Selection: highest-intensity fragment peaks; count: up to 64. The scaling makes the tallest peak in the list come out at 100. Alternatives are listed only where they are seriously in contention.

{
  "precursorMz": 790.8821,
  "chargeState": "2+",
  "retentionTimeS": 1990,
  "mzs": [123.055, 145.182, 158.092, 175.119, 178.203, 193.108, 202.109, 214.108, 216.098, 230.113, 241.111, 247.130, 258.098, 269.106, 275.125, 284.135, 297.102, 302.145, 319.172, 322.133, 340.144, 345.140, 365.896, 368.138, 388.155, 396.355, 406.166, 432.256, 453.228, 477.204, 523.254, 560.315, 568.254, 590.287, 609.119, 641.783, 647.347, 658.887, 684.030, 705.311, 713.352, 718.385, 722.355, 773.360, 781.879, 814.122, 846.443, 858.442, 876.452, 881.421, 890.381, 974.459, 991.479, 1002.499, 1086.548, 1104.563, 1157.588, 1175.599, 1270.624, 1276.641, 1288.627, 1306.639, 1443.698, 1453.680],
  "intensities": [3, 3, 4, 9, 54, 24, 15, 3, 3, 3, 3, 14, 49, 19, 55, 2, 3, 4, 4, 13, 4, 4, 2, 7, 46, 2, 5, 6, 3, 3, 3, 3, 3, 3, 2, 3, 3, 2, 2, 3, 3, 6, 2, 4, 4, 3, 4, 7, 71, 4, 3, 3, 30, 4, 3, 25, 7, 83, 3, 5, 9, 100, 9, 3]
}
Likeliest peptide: HHMALDSAASQLSGR
Posterior probability: 99%
Molecular formula: C64H105N23O22S
Calculated mass: 1579.7525 Da
Mass error: -1.8 ppm
Bond coverage: 12 of 14
From protein: Receptor expression-enhancing protein 6 (Reep6, Q9JM62)
Location: 147-161
Species: Mus musculus
Measured neutral mass: 1579.750 Da
What each peak is: 1306.639 [y(13)], 1175.599 [y(12)], 876.452 [y(9)], 275.125 [b(2)], 388.155 [b(3)-H2O], 991.479 [y(10)], 1104.563 [y(11)], 269.106 [int. HM], 247.130 [a(2)], 1288.627 [y(13)-H2O], 175.119 [y(1)], 1443.698 [y(14)], 858.442 [y(9)-H2O], 1157.588 [y(12)-H2O], 432.256 [y(4)], 718.385 [y(7)], 406.166 [b(3)], 158.092 [y(1)-NH3], 340.144 [int. HMA], 319.172 [y(3)], 302.145 [y(3)-NH3], 781.879 [prec-H2O(2+)], 345.140 [int. DSAA], 241.111 [int. HM-CO], 974.459 [y(10)-NH3], 713.352 [y(14)-H2O(2+)], 1086.548 [y(11)-H2O], 705.311 [b(6)], 590.287 [b(5)], 453.228 [int. HMAL], 230.113 [int. SAA], 560.315 [y(5)], 216.098 [int. SQ], 647.347 [y(6)], 477.204 [b(4)], 722.355 [y(14)(2+)]

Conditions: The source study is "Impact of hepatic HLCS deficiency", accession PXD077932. The biological source of the sample is Mus musculus. Sample details: run type: fraction series; material: liver; genotype: Hlcs floxed; time: 24 h fasted; tmt mix: eGFP-injected control and iCre-injected Hlcs liver knockout; fraction: 9. Peptides were produced with trypsin as the protease. The measurements used Orbitrap Fusion Lumos as the mass spectrometer and HCD for fragmentation.